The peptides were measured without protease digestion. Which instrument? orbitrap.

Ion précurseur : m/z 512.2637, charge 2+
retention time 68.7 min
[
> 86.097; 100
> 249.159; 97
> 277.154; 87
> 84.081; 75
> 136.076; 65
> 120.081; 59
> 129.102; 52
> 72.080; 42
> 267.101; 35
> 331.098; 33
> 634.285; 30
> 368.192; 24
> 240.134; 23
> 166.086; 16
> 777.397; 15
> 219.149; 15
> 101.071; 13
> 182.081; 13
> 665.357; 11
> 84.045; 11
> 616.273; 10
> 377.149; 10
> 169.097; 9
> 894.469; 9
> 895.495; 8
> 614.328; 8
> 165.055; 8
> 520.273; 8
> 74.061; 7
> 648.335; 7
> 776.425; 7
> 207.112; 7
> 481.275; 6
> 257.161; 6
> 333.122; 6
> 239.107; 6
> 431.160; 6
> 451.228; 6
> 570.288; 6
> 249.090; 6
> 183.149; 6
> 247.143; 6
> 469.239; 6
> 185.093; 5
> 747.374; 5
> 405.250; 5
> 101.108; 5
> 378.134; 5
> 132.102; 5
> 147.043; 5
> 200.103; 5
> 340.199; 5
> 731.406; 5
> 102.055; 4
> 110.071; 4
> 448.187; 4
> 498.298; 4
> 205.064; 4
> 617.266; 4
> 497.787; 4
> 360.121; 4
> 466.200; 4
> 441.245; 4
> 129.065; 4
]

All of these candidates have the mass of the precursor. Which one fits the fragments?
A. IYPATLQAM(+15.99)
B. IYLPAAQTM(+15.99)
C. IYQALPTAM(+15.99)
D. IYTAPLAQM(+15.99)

It is B, IYLPAAQTM(+15.99). Per candidate, the matched b and y ions number 2 for A, 5 for B, 2 for C and 2 for D.

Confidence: high
Annotation: 74.061 T immonium, 84.045 Q-NH3 immonium, 86.097 L/I immonium, 101.071 Q immonium, 102.055 y1-CH4SO, 136.076 Y immonium, 169.097 int(PA), 200.103 int(AQ), 240.134 int(PAA), 249.090 y2-H2O, 249.159 a2, 267.101 y2, 277.154 b2, 368.192 int(PAAQ), 377.149 y3-H2O, 378.134 y3-NH3, 448.187 y4-H2O, 466.200 y4, 469.239 int(PAAQT), 570.288 y6-CH4SO, 616.273 y6-H2O, 617.266 y6-NH3, 634.285 y6, 747.374 y7